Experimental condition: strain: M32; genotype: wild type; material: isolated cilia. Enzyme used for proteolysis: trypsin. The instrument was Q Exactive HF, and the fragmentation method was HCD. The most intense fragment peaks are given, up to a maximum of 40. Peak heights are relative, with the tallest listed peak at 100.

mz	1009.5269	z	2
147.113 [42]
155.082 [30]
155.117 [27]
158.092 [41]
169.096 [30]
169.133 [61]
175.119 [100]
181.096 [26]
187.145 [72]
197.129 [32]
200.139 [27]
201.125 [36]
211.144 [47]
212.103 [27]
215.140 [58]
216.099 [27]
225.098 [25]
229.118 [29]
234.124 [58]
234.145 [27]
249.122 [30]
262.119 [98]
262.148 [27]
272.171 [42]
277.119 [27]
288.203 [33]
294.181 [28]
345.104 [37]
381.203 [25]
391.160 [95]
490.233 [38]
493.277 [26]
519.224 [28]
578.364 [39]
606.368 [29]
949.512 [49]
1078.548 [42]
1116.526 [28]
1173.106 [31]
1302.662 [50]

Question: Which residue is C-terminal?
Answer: Arginine, written R.

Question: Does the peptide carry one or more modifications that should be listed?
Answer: Negative.

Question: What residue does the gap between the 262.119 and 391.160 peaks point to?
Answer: The match is glutamate (E): gap 129.041, residue mass 129.043.

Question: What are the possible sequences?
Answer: NFEVLLSHETLMQTLSR
Reliability: firm, 99%

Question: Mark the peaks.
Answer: 158.092 [y(1)-NH3], 175.119 [y(1)], 234.124 [a(2)], 262.119 [b(2)], 262.148 [y(2)], 391.160 [b(3)], 490.233 [b(4)], 949.512 [y(8)], 1078.548 [y(9)], 1302.662 [y(11)]